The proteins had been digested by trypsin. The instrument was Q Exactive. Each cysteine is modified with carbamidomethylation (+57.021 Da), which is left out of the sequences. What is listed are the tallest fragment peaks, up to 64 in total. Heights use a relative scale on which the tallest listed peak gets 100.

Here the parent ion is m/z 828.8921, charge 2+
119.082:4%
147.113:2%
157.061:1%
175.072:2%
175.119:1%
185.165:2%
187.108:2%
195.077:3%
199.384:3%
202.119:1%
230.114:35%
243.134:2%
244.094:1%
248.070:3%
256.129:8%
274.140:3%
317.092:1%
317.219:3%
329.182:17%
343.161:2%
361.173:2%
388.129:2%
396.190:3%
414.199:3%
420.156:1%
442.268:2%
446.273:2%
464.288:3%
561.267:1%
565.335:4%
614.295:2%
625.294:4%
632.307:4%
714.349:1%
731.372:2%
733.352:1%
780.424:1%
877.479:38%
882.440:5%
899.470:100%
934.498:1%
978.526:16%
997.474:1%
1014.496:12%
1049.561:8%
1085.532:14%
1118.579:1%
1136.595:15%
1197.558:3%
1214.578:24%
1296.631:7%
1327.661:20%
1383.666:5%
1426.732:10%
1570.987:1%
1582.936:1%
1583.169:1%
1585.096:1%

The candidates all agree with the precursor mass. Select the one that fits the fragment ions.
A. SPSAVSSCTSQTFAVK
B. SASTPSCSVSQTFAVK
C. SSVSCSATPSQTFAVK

Final answer: C, SSVSCSATPSQTFAVK. Matched ions (b and y): 6 for A, 5 for B and 14 for C.

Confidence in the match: good, 90%
Identified fragments: y8 = 877.48, y9 = 978.53, y11 = 1136.60, y10 = 1049.56, b3-H2O = 256.13, y12 = 1296.63, y13 = 1383.67, y5 = 565.34, internal-PSQTFA = 632.31, y4 = 464.29, y3 = 317.22, b3 = 274.14, internal-TPSQ = 414.20, b4 = 361.17, b2 = 175.07, y1 = 147.11, b4-H2O = 343.16, y7 = 780.42, b2-H2O = 157.06, y11-H2O = 1118.58, y14-NH3(2+) = 733.35, internal-PSQTF = 561.27, internal-CSAT = 420.16